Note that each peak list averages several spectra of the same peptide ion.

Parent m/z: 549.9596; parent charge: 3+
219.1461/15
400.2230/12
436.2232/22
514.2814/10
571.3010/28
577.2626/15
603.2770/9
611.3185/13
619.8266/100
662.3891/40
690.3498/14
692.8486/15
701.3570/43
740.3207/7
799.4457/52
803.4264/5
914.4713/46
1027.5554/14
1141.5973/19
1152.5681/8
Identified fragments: 219.1461 -> a2; 400.2230 -> y6^2+; 436.2232 -> y3; 514.2814 -> y8^2+; 571.3010 -> y9^2+; 577.2626 -> int. PNIDH; 611.3185 -> y10-NH3^2+; 619.8266 -> y10^2+; 662.3891 -> y5; 690.3498 -> int. PNIDHL; 692.8486 -> y11-NH3^2+; 701.3570 -> y11^2+; 799.4457 -> y6; 914.4713 -> y7; 1027.5554 -> y8; 1141.5973 -> y9
Best hit: FVYPNIDHLIFNR
ID confidence: confident
Other possibilities: nothing close
Modified residues: none
Molecular formula: C79H114N20O19
Calculated monoisotopic mass: 1646.8569 Da
Matched intensity: 94%
Bonds covered: 8 of 12
Residues whose order the peaks leave open: F1-V2, F11-R13

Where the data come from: The sample is from Zea mays. Fragment ions were generated by CID.